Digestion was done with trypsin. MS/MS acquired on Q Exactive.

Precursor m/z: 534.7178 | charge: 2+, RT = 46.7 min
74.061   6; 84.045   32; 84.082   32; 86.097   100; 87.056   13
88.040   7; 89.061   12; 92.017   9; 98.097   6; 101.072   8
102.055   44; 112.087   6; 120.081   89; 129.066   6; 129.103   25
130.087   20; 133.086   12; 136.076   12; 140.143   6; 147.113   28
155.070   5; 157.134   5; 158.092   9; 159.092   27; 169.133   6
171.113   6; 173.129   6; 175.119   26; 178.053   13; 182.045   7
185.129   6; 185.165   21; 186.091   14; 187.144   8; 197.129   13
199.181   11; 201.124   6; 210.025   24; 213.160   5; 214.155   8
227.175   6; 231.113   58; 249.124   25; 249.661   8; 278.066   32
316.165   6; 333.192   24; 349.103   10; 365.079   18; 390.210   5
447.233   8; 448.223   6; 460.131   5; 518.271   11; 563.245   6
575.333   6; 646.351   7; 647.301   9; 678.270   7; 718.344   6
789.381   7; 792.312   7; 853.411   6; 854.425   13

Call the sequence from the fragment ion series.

The neutral mass calculated from the precursor m/z 534.7178 and charge 2+ is 1067.421 Da.

The y series goes from the C-terminus, and its starting value is water plus a proton (19.018):
y1 147.113: +128.095 = K
y2 333.192: +186.079 = W
y3 448.223: +115.031 = D
y4 563.245: +115.022 = D
y5 678.270: +115.025 = D
y6 792.312: +114.042 = N
Beyond the last y ion, up to the whole peptide (MH+): 276.12 = a gap, perhaps E + F

The steps fix [276.12]NDDDWK, where a mass stands for residues that they leave open.

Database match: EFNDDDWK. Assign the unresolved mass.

EF weighs 276.111, for the gap of 276.12.
The whole peptide comes to 1067.420 Da, against 1067.421 measured.

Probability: 99%
Marked peaks:
120.08 → imm. F
102.06 → a1
84.08 → imm. K-NH3
84.05 → imm. E-H2O
147.11 → y1
159.09 → imm. W
249.12 → a2
129.10 → y1-H2O
333.19 → y2
130.09 → y1-NH3
87.06 → imm. N
88.04 → imm. D
792.31 → y6
678.27 → y5
563.25 → y4
316.17 → y2-NH3
448.22 → y3
460.13 → int. NDDD